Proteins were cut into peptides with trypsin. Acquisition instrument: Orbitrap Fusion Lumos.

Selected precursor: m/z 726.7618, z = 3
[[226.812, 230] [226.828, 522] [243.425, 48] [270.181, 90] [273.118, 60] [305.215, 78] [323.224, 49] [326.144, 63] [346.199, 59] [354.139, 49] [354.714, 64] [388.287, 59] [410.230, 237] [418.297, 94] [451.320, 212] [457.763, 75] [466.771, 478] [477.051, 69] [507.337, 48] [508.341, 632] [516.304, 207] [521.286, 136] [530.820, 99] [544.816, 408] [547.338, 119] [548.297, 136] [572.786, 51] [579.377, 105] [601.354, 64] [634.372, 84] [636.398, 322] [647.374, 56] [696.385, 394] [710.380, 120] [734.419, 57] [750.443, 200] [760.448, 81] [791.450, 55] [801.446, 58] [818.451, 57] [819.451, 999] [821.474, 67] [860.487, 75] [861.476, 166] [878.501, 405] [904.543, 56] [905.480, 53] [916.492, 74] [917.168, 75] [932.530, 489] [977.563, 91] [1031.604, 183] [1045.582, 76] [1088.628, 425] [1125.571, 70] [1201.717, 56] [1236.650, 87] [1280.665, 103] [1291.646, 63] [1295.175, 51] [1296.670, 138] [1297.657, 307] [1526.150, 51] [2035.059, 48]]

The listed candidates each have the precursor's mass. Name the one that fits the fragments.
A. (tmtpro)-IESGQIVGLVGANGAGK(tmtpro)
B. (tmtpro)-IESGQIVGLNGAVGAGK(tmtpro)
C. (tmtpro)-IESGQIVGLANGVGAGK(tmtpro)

Select A ((tmtpro)-IESGQIVGLVGANGAGK(tmtpro)). Matched b and y ions stand at 16 for A, 13 for B and 13 for C.

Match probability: 0.99
Fragment matches: 270.181 [int(IVG)], 273.118 [int(SGQ)], 305.215 [whole tag], 418.297 [b1], 451.320 [y1], 508.341 [y2], 547.338 [b2], 579.377 [y3], 634.372 [b3], 636.398 [y4], 750.443 [y5], 801.446 [b5-H2O], 819.451 [b5], 821.474 [y6], 861.476 [y7-NH3], 878.501 [y7], 904.543 [a6], 932.530 [b6], 977.563 [y8], 1031.604 [b7], 1088.628 [b8], 1201.717 [b9]